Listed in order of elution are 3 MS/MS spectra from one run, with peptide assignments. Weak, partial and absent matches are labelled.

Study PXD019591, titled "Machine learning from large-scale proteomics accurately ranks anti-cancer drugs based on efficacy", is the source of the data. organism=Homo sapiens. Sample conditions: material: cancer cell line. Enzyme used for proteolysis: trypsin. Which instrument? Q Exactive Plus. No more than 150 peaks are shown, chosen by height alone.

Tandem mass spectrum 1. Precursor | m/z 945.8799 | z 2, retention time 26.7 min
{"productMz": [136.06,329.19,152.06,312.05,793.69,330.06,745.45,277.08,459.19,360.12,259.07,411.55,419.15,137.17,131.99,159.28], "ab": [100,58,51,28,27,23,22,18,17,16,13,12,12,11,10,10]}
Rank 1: M[+15.9949]ETVSNASSSSNPSS[+79.9663]PGR - 0.35; alternatively M[+15.9949]ETVSNASSSS[+79.9663]NPSSPGR - 0.05
Fragment matches (best match): 259.07 [b2-18], 277.08 [b2], 329.19 [y3], 360.12 [b3-18], 459.19 [b4-18]

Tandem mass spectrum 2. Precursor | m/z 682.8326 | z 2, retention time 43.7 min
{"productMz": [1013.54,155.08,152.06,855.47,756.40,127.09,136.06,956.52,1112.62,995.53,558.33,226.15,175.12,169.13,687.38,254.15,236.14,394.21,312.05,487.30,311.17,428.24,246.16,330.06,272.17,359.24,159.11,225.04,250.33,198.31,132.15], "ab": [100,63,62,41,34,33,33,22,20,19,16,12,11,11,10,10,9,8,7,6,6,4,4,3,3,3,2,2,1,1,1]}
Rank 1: GPVGTVS[+79.9663]EAQLAR - 0.99
Fragment matches: 127.09 [a2], 155.08 [b2], 175.12 [y1], 226.15 [a3], 236.14 [b3-18], 246.16 [y2], 254.15 [b3], 311.17 [b4], 359.24 [y3], 394.21 [b5-18], 428.24 [y8-98(2+)], 487.30 [y4], 558.33 [y5], 687.38 [y6], 756.40 [y7-98], 855.47 [y8-98], 956.52 [y9-98], 1013.54 [y10-98], 1112.62 [y11-98]

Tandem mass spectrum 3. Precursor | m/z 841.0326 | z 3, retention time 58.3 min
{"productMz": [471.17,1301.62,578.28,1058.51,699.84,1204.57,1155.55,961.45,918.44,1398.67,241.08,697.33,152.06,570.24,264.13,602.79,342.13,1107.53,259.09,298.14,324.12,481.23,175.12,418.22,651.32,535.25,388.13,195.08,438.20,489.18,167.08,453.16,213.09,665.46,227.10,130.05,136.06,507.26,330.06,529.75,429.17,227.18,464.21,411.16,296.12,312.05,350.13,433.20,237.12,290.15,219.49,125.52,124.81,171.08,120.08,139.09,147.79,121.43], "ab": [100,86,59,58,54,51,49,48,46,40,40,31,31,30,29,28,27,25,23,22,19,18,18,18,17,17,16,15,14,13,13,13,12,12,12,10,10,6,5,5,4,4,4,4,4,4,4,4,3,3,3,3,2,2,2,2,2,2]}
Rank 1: [+42.0106]-SEETVPEAAS[+79.9663]PPPPQGQPYFDR - 0.99
Fragment matches: 120.08 [imm. F], 130.05 [b1], 175.12 [y1], 227.10 [int PE], 241.08 [b2-18], 259.09 [b2], 290.15 [y2], 298.14 [int PEA], 388.13 [b3], 433.20 [y7-17(2+)], 471.17 [b4-18], 489.18 [b4], 570.24 [b5-18], 602.79 [y10(2+)], 651.32 [y11(2+)], 697.33 [y5], 699.84 [y12(2+)], 918.44 [y17-98(2+)], 1107.53 [y9], 1204.57 [y10], 1301.62 [y11], 1398.67 [y12]